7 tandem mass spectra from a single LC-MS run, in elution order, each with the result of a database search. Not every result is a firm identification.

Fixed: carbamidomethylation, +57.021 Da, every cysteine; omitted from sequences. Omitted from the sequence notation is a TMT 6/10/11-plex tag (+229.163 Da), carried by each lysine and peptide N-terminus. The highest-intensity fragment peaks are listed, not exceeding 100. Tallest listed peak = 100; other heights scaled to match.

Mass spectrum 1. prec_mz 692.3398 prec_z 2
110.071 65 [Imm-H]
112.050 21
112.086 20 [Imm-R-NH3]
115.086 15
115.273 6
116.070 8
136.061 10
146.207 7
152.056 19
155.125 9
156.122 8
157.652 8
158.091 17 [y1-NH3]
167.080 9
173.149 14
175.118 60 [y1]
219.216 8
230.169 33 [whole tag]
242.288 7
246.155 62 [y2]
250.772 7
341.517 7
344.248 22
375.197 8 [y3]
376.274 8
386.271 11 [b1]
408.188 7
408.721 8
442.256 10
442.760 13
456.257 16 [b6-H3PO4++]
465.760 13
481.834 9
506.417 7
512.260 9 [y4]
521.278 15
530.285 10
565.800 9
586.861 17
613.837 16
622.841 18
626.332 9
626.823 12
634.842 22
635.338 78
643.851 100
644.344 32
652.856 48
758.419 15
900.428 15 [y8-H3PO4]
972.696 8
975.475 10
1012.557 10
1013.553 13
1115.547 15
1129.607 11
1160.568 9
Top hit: RTAS[+79.9663]FHEAR
Confidence: tentative, 50%
Other possibilities: RT[+79.9663]ASFHEAR [tentative, 45%]
Localization is not certain.

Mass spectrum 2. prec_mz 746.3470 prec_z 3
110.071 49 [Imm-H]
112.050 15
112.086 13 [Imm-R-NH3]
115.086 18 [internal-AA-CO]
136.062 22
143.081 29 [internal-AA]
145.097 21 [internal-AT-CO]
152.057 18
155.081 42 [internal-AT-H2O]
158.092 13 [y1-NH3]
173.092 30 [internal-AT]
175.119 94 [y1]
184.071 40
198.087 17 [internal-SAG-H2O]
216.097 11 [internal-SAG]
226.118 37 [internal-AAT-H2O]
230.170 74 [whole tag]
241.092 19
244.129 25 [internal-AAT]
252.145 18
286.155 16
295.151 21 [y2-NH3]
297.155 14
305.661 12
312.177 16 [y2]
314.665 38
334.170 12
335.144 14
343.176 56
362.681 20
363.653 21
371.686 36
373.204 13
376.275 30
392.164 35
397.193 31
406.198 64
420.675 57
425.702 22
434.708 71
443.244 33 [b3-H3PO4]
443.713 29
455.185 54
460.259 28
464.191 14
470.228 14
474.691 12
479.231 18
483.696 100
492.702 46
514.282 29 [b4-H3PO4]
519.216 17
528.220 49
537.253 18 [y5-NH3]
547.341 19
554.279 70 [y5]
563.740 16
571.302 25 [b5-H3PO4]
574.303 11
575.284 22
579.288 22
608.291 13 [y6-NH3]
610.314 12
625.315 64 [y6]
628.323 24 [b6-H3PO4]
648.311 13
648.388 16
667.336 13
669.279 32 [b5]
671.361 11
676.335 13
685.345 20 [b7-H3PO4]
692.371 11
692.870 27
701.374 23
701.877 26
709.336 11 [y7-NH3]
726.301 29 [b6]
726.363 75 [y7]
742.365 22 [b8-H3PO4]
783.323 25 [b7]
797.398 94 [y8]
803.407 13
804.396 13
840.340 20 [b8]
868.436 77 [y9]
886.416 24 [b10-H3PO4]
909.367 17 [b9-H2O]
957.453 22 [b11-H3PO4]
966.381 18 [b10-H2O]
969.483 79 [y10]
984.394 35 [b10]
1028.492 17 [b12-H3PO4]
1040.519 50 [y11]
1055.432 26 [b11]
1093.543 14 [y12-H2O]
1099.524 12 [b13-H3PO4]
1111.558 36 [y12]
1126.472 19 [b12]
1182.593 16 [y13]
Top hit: GS[+79.9663]SAGGGGSGAAAATAATAGGQHR
Confidence: tentative, 50%
Other possibilities: GSS[+79.9663]AGGGGSGAAAATAATAGGQHR [tentative, 45%]
Localization is not certain.

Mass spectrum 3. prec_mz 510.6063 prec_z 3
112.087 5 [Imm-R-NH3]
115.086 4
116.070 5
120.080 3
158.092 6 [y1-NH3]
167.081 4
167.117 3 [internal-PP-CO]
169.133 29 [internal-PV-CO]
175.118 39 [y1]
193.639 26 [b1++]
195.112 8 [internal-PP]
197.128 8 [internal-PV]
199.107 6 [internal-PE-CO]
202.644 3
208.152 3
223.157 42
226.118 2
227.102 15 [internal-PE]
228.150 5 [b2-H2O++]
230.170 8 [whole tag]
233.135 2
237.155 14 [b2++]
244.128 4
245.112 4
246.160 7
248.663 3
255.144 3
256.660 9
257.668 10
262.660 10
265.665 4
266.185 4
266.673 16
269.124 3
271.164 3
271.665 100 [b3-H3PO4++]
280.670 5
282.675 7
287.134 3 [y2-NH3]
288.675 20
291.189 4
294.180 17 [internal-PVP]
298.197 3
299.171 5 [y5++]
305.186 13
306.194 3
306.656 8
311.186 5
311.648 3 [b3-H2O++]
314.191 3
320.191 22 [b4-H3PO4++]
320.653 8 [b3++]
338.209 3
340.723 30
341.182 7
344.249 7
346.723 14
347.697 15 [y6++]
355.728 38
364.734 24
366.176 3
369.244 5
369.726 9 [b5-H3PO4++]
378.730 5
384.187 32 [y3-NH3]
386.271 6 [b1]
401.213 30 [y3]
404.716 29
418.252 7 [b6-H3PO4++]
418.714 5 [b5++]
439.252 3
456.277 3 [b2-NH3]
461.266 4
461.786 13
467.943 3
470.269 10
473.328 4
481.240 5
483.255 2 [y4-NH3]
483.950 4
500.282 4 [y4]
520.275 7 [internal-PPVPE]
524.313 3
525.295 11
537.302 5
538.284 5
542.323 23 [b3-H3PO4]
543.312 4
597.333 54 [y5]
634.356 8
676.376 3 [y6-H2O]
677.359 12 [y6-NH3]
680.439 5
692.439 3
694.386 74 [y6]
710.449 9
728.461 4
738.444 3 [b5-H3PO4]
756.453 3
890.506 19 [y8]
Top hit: RSS[+79.9663]PVPPVPER
Confidence: good, 95%
Formula: C61[13C]4H110N18[15N]O21P; Matched intensity: 56%; Order not shown by the fragments: P4-V5, P9-E10

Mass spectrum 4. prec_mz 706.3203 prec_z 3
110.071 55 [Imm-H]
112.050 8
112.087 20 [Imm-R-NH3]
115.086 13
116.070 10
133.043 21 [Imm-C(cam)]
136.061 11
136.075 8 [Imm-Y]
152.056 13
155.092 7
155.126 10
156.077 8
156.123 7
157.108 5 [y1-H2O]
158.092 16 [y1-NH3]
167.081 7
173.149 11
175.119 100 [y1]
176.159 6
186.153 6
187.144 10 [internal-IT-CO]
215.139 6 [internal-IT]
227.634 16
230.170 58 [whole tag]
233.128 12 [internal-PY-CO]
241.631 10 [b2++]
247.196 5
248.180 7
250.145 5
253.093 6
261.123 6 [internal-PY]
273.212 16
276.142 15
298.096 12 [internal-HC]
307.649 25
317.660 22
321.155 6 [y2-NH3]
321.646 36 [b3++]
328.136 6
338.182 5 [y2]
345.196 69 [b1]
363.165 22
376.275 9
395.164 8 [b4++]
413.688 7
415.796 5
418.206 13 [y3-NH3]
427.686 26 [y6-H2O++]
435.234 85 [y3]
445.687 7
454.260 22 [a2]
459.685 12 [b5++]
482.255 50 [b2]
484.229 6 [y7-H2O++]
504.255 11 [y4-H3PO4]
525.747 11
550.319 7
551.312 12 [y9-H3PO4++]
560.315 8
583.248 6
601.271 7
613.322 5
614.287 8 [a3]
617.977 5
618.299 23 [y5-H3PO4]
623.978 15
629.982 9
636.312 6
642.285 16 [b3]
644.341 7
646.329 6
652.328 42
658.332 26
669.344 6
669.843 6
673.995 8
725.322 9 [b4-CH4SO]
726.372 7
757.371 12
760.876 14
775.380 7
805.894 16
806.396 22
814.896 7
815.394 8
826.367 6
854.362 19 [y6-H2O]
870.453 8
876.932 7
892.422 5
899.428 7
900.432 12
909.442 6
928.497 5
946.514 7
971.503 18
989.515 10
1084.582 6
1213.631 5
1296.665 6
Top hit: DHCM[+15.9949]EITIRNS[+79.9663]PYR
Confidence: fair, 65%
Other possibilities: DHCM[+15.9949]EIT[+79.9663]IRNSPYR [speculative, 35%]
Localization is not certain.

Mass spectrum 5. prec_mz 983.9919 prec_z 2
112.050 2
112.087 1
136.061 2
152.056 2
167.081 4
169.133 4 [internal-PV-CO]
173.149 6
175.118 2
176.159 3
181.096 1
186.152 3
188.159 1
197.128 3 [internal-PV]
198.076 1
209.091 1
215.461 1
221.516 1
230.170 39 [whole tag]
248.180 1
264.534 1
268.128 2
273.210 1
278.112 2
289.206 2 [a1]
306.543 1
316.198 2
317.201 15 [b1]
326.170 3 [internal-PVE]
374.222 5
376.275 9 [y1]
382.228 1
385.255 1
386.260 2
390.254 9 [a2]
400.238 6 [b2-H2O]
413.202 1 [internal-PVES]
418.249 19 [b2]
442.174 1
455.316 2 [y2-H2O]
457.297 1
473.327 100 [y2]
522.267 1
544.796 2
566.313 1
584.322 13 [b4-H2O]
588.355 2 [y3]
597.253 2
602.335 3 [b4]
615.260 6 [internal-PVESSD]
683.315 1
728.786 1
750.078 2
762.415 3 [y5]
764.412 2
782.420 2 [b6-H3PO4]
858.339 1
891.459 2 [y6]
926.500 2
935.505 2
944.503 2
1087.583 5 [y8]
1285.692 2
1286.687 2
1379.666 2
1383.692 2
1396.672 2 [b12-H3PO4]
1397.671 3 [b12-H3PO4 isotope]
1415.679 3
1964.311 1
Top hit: STPSPT[+79.9663]PVESSDPK
Confidence: fair, 70%
Other possibilities: STPS[+79.9663]PTPVESSDPK [speculative, 30%]
Localization is not certain.

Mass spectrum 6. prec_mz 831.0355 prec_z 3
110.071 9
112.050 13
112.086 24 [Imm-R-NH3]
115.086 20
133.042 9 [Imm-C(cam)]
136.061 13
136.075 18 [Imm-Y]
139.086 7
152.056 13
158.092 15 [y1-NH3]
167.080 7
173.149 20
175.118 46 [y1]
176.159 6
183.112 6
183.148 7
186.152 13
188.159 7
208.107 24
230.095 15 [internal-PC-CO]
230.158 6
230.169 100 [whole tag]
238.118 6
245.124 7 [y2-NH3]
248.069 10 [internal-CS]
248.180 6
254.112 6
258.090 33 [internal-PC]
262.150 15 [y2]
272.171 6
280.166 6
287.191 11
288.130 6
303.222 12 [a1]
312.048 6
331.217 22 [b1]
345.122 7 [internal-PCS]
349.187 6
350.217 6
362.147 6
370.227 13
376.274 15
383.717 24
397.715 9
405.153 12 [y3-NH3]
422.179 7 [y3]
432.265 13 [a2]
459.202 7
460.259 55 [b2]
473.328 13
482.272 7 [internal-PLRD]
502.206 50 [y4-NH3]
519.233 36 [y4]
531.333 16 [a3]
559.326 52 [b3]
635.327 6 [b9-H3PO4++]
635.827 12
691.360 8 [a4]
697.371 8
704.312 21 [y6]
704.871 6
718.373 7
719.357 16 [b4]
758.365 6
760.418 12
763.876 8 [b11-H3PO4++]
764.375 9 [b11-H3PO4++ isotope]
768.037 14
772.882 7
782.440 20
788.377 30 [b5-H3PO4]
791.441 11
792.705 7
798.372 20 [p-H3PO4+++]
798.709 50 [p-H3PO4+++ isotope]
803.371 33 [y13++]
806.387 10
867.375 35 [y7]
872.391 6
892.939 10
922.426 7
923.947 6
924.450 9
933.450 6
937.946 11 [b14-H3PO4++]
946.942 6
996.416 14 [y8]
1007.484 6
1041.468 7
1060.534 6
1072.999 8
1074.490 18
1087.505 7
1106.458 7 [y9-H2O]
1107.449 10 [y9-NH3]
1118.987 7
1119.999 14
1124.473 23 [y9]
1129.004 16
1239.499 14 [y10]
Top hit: TEVCS[+79.9663]PLRDQEYGQPCSR
Confidence: firm, 99%
Formula: C96[13C]4H161N29[15N]O38PS2; Matched intensity: 61%; Order not shown by the fragments: P6-R8, G13-Q14

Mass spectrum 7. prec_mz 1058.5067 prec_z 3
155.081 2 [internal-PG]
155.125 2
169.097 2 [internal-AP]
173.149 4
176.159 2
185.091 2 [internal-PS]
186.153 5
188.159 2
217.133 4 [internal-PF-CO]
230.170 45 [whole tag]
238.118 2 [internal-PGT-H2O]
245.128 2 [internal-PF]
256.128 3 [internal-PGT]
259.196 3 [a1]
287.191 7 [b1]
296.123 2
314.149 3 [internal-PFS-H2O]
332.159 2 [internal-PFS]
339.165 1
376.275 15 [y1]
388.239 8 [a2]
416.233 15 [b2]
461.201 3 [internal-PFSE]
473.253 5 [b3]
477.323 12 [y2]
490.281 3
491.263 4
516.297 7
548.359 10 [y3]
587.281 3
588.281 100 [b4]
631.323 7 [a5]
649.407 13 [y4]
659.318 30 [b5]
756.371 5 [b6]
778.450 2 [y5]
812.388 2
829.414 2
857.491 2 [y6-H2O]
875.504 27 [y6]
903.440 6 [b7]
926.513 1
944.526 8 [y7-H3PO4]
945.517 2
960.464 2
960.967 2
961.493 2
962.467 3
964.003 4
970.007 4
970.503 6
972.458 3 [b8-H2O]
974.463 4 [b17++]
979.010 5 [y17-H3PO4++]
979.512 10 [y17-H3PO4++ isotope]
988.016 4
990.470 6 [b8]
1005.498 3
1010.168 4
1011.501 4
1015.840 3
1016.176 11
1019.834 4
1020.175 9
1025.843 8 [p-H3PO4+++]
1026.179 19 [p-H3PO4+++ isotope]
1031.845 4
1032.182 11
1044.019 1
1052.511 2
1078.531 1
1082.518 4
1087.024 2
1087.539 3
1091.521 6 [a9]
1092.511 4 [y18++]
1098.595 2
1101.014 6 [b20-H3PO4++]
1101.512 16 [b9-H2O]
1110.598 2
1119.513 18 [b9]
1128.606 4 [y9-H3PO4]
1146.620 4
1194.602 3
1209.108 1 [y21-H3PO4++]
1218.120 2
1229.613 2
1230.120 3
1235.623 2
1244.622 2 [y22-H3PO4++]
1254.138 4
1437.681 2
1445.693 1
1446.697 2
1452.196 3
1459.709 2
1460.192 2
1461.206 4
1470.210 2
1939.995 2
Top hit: GEGDAPFSEPGTTSTQRPSS[+79.9663]PETATK
Confidence: good, 85%
Formula: C125[13C]8H212N33[15N]2O52P; Matched intensity: 72%; Order not shown by the fragments: P10-R17, P18-S20

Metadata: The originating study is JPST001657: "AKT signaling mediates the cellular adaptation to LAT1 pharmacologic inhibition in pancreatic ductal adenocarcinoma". In terms of species, the sample is from Homo sapiens. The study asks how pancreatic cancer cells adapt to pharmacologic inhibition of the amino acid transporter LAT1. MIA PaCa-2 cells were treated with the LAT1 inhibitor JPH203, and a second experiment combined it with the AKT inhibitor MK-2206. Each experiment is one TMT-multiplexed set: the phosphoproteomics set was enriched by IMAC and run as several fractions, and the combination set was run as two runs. The peptides come from proteins digested with trypsin. The instrument in this experiment was Q Exactive.